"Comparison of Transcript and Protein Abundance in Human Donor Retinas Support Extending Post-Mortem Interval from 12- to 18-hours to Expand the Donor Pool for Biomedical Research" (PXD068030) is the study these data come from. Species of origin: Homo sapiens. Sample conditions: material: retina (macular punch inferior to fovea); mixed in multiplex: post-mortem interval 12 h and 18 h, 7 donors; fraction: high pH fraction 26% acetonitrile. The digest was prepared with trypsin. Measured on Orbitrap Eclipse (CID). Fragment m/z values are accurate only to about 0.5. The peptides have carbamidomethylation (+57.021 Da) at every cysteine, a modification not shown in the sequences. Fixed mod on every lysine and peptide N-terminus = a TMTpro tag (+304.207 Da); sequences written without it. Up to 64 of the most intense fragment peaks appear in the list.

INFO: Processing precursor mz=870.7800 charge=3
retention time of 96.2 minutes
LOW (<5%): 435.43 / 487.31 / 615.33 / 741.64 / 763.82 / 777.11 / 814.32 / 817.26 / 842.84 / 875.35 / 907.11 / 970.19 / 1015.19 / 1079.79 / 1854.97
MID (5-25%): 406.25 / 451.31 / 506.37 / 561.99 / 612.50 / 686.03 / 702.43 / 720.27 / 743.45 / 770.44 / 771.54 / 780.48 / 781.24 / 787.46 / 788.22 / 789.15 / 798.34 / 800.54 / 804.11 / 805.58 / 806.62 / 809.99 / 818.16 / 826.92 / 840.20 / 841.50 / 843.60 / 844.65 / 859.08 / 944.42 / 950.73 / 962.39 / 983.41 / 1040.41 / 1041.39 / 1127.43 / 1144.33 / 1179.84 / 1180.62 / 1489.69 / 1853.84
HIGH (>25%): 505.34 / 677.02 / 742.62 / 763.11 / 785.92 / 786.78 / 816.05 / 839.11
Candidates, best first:
- TVPPAVPGVTFLSGGQSEEEASF 90%
Modifications: only the fixed ones
Molecular formula: C111[13C]7H181N25[15N]2O39
Precursor error: -0.1 ppm
Explained intensity: 37%
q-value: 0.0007
Protein match: Fructose-bisphosphate aldolase C (ALDOC, P09972)
Protein positions: 260-282
Peptide ends: one end was not made by the enzyme
Residues whose order the peaks leave open: P3-A5, V6-F11, G15-Q16, S22-F23
Assignments:
y7+	798.34
y9+	983.41
y10+	1040.41
y11+	1127.43
b1+	406.25
b2+	505.34
b5+	770.44
b11++	686.03
b12++	742.62
b13++	785.92
b16++	907.11
b17++	950.73
b18++	1015.19
b19++	1079.79
b20++	1144.33
b21++	1179.84
b2-H2O+	487.31
b11-H2O++	677.02
b13-H2O++	777.11
b14-H2O++	805.58
a6+	841.50
b2+ isotope	506.37
b5+ isotope	771.54
y10+ isotope	1041.39